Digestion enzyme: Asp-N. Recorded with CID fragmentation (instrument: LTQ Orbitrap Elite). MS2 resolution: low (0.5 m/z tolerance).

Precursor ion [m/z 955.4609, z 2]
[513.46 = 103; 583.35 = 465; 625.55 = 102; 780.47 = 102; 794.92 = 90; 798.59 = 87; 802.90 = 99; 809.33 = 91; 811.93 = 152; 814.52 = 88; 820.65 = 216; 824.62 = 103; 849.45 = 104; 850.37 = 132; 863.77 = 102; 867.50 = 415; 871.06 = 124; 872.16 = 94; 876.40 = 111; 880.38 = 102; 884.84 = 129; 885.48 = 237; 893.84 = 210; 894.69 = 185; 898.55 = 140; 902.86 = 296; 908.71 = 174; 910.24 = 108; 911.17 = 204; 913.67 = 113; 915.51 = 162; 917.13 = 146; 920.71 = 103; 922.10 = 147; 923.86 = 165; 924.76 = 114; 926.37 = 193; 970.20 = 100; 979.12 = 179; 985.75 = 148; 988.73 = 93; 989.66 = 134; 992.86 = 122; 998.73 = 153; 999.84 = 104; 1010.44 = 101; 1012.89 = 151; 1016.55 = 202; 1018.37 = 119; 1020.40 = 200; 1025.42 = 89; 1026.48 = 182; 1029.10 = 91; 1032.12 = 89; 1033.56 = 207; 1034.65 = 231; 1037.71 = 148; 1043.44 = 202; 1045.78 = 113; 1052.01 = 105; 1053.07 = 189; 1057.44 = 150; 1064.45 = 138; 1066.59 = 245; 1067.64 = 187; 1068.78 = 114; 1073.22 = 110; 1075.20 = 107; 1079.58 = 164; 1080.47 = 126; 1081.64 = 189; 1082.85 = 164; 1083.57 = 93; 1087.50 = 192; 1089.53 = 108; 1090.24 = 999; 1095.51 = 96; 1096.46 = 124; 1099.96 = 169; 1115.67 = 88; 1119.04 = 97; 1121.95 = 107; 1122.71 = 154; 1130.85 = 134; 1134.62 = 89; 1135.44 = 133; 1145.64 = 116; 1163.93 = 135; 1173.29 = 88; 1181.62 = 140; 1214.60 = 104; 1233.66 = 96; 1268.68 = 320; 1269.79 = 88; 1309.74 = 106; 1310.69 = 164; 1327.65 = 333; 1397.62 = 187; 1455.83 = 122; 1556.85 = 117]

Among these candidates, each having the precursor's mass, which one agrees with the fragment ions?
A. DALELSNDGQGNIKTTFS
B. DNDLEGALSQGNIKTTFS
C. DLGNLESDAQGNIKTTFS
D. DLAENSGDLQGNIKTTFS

Candidate C: DLGNLESDAQGNIKTTFS.

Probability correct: 99%
Labelled peaks:
m/z 583.35: y5
m/z 867.50: y8 +GNI
m/z 1066.59: y10 +AQ
m/z 1181.62: y11 +D
m/z 1268.68: y12 +S
m/z 1397.62: y13 +E
m/z 915.51: b9
m/z 1043.44: b10 +Q
m/z 1214.60: b12 +GN
m/z 1327.65: b13 +I
m/z 1455.83: b14 +K
m/z 1556.85: b15 +T
m/z 849.45: y8-H2O
m/z 1026.48: b10-NH3
m/z 1067.64: y10 isotope
m/z 1269.79: y12 isotope